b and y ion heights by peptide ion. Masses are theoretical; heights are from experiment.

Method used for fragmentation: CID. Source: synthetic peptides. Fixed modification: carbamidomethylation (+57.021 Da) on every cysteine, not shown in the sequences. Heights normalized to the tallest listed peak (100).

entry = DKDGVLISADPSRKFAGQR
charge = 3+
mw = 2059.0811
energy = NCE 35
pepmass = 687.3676
216.122	1 [y4++]
244.129	3 [b2]
258.127	1 [b5++]
303.178	1 [y2]
314.669	1 [b6++]
359.156	7 [b3]
360.199	1 [y3]
371.211	1 [b7++]
416.178	1 [b4]
431.236	1 [y4]
450.245	1 [b9++]
475.270	1 [y8++]
515.246	12 [b5]
523.796	100 [y9++]
556.285	1 [b11++]
578.305	2 [y5]
581.310	5 [y10++]
599.801	1 [b12++]
616.828	5 [y11++]
628.330	8 [b6]
660.344	34 [y12++]
677.852	11 [b13++]
706.399	2 [y6]
716.886	32 [y13++]
741.414	9 [b7]
741.899	9 [b14++]
773.428	78 [y14++]
822.963	11 [y15++]
828.446	3 [b8]
850.952	1 [b16++]
851.473	45 [y16++]
862.501	1 [y7]
879.463	1 [b17++]
899.483	5 [b9]
908.987	49 [y17++]
943.492	2 [b18++]
949.533	1 [y8]
1014.510	29 [b10]
1046.585	2 [y9]
1111.563	1 [b11]
1198.595	1 [b12]
1354.696	1 [b13]

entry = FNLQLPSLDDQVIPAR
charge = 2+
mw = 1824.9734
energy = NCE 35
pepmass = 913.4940
262.119	1 [b2]
343.209	25 [y3]
375.203	6 [b3]
456.293	8 [y4]
503.261	2 [b4]
555.361	3 [y5]
557.299	2 [y10++]
605.825	2 [y11++]
616.345	25 [b5]
662.367	1 [y12++]
683.420	7 [y6]
713.398	2 [b6]
782.938	17 [y14++]
798.447	11 [y7]
800.430	5 [b7]
1026.558	1 [y9]
1028.541	3 [b9]
1113.590	6 [y10]
1143.568	4 [b10]
1210.643	100 [y11]
1271.627	1 [b11]
1323.727	14 [y12]
1370.695	5 [b12]
1451.785	2 [y13]
1483.779	34 [b13]
1564.869	1 [y14]
1651.869	4 [b15]
1678.912	1 [y15]

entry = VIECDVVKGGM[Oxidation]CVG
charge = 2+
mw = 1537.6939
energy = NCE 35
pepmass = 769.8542
335.138	8 [y3]
342.202	3 [b3]
472.250	1 [b8++]
482.174	6 [y4]
502.233	5 [b4]
519.241	1 [y10++]
529.271	1 [b10++]
539.195	5 [y5]
596.217	31 [y6]
599.257	8 [y11++]
602.789	9 [b11++]
617.260	15 [b5]
663.778	43 [y12++]
682.804	81 [b12++]
716.328	52 [b6]
720.320	4 [y13++]
724.312	100 [y7]
732.338	100 [b13++]
815.397	85 [b7]
823.380	42 [y8]
922.448	11 [y9]
943.492	21 [b8]
1000.513	6 [b9]
1037.475	11 [y10]
1057.535	8 [b10]
1197.506	13 [y11]
1204.570	20 [b11]
1326.549	11 [y12]
1364.601	1 [b12]
1439.633	1 [y13]

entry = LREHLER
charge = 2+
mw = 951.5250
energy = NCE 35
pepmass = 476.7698
175.119	52 [y1]
268.651	5 [b4++]
270.192	12 [b2]
277.656	4 [y4++]
304.162	9 [y2]
325.193	7 [b5++]
342.177	17 [y5++]
389.714	26 [b6++]
399.235	35 [b3]
417.246	15 [y3]
420.228	15 [y6++]
536.294	19 [b4]
554.305	30 [y4]
649.378	19 [b5]
683.347	34 [y5]
778.421	100 [b6]
839.448	4 [y6]

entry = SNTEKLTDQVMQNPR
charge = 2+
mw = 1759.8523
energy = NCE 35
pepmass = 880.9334
272.172	4 [y2]
386.215	15 [y3]
432.173	11 [b4]
514.273	7 [y4]
645.314	49 [y5]
665.351	10 [y11++]
673.352	32 [b6]
688.330	4 [b12++]
729.872	7 [y12++]
744.382	16 [y6]
745.351	2 [b13++]
774.399	14 [b7]
780.396	22 [y13++]
872.441	100 [y7]
889.426	23 [b8]
987.468	15 [y8]
1088.515	97 [y9]
1116.553	17 [b10]
1201.599	72 [y10]
1329.694	12 [y11]
1375.652	11 [b12]

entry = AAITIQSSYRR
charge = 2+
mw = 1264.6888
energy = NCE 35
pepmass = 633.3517
256.166	12 [b3]
331.220	5 [y2]
334.677	2 [y5++]
357.213	41 [b4]
398.707	5 [y6++]
455.249	16 [y7++]
470.297	11 [b5]
494.283	14 [y3]
505.773	38 [y8++]
546.296	5 [b10++]
562.315	29 [y9++]
581.315	20 [y4]
597.833	21 [y10++]
598.356	21 [b6]
668.347	25 [y5]
685.388	8 [b7]
772.420	3 [b8]
796.406	27 [y6]
909.490	18 [y7]
935.483	1 [b9]
1010.538	12 [y8]
1091.584	100 [b10]
1123.622	2 [y9]
1194.659	1 [y10]

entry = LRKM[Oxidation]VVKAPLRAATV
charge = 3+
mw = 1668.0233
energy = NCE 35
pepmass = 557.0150
219.134	3 [y2]
270.192	2 [b2]
273.165	3 [b4++]
290.171	2 [y3]
322.699	2 [b5++]
361.208	3 [y4]
364.227	17 [y7++]
372.233	15 [b6++]
398.287	3 [b3]
399.745	5 [y8++]
436.281	52 [b7++]
463.793	14 [y9++]
471.799	50 [b8++]
513.327	8 [y10++]
517.309	5 [y5]
520.326	5 [b9++]
545.323	9 [b4]
576.868	3 [b10++]
630.393	5 [y6]
644.391	3 [b5]
654.918	3 [b11++]
690.437	1 [b12++]
700.426	4 [y13++]
725.956	13 [b13++]
727.446	100 [y7]
743.460	23 [b6]
776.479	8 [b14++]
778.477	1 [y14++]
798.483	60 [y8]
871.555	5 [b7]
926.578	19 [y9]
942.592	4 [b8]
1025.647	1 [y10]
1124.715	1 [y11]

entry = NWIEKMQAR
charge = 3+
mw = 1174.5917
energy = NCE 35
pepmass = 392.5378
175.119	1 [y1]
246.156	1 [y2]
253.131	1 [y4++]
301.130	16 [b2]
317.179	2 [y5++]
336.179	1 [b5++]
374.215	3 [y3]
381.700	20 [y6++]
401.699	1 [b6++]
414.214	3 [b3]
438.242	100 [y7++]
501.247	1 [b8++]
505.255	1 [y4]
531.282	4 [y8++]
543.256	1 [b4]
633.350	1 [y5]
671.351	1 [b5]
762.393	1 [y6]
802.392	1 [b6]

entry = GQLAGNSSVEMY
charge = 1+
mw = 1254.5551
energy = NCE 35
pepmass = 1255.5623
370.208	1 [b4]
427.230	2 [b5]
442.164	1 [y3]
541.233	11 [y4]
541.273	11 [b6]
628.265	10 [y5]
628.305	10 [b7]
715.297	6 [y6]
715.337	6 [b8]
814.405	28 [b9]
829.340	6 [y7]
886.361	21 [y8]
943.448	37 [b10]
957.398	22 [y9]
1070.482	21 [y10]
1074.488	100 [b11]
1198.541	1 [y11]

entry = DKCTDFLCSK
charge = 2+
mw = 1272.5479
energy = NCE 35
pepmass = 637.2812
234.145	6 [y2]
244.129	12 [b2]
385.181	1 [y6++]
394.175	20 [y3]
404.160	17 [b3]
440.697	1 [b7++]
505.208	7 [b4]
507.260	16 [y4]
515.720	4 [y8++]
564.228	1 [b9++]
579.768	69 [y9++]
620.234	47 [b5]
654.328	52 [y5]
767.303	5 [b6]
769.355	24 [y6]
870.403	62 [y7]
880.387	11 [b7]
1030.433	100 [y8]
1040.418	8 [b8]
1127.450	4 [b9]
1158.528	1 [y9]

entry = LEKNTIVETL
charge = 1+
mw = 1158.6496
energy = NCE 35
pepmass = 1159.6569
362.192	1 [y3]
371.229	2 [b3]
461.261	1 [y4]
485.272	9 [b4]
574.345	1 [y5]
586.320	12 [b5]
675.392	1 [y6]
699.404	70 [b6]
789.435	3 [y7]
798.472	85 [b7]
917.530	34 [y8]
927.515	87 [b8]
1028.562	100 [b9]
1046.573	10 [y9]

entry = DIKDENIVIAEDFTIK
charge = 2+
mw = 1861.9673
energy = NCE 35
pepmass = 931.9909
357.213	7 [b3]
361.245	4 [y3]
464.243	1 [b8++]
472.240	11 [b4]
508.313	17 [y4]
518.290	1 [y9++]
556.303	2 [b10++]
601.283	8 [b5]
620.825	1 [b11++]
623.340	13 [y5]
678.338	1 [b12++]
696.374	4 [y12++]
715.326	5 [b6]
751.872	1 [b13++]
752.383	23 [y6]
802.396	7 [b14++]
817.935	77 [y14++]
823.420	80 [y7]
828.410	23 [b7]
874.477	94 [y15++]
936.504	5 [y8]
1035.572	100 [y9]
1040.562	27 [b9]
1111.599	16 [b10]
1148.656	21 [y10]
1240.642	9 [b11]
1262.699	26 [y11]
1355.669	16 [b12]
1391.742	17 [y12]
1502.737	5 [b13]
1506.769	40 [y13]
1603.785	3 [b14]
1634.864	2 [y14]
1716.869	4 [b15]

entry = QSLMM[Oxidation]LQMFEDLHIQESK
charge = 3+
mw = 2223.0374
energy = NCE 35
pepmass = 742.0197
216.098	2 [b2]
234.145	20 [y2]
246.127	2 [y4++]
302.669	1 [y5++]
329.182	3 [b3]
363.187	5 [y3]
371.198	11 [y6++]
427.740	23 [y7++]
460.222	4 [b4]
485.254	13 [y8++]
491.246	16 [y4]
549.775	15 [y9++]
604.330	26 [y5]
607.258	7 [b5]
623.309	32 [y10++]
688.829	54 [y11++]
720.342	36 [b6]
741.389	1 [y6]
752.859	34 [y12++]
809.401	100 [y13++]
810.865	43 [b13++]
848.400	3 [b7]
854.473	6 [y7]
867.407	7 [b14++]
882.918	91 [y14++]
931.436	8 [b15++]
948.439	46 [y15++]
969.500	17 [y8]
979.441	4 [b8]
995.957	19 [b16++]
1004.981	35 [y16++]
1039.473	10 [b17++]
1098.543	11 [y9]
1126.509	1 [b9]
1245.611	5 [y10]
1255.552	1 [b10]
1370.579	1 [b11]
1376.651	3 [y11]
1483.663	1 [b12]

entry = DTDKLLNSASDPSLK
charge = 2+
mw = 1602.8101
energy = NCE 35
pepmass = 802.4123
260.197	2 [y2]
332.109	1 [b3]
347.229	2 [y3]
359.193	1 [y7++]
400.711	1 [b7++]
444.227	100 [b8++]
444.282	100 [y4]
460.204	5 [b4]
523.262	1 [b10++]
559.309	4 [y5]
573.288	15 [b5]
629.302	1 [b12++]
636.862	12 [y12++]
646.341	8 [y6]
672.818	1 [b13++]
686.372	16 [b6]
694.375	6 [y13++]
717.378	10 [y7]
729.360	1 [b14++]
744.899	15 [y14++]
804.410	1 [y8]
887.447	3 [b8]
918.453	30 [y9]
958.484	4 [b9]
1031.537	37 [y10]
1045.516	6 [b10]
1144.621	25 [y11]
1160.543	97 [b11]
1257.596	1 [b12]
1272.716	1 [y12]
1344.628	1 [b13]
1387.743	1 [y13]
1457.712	4 [b14]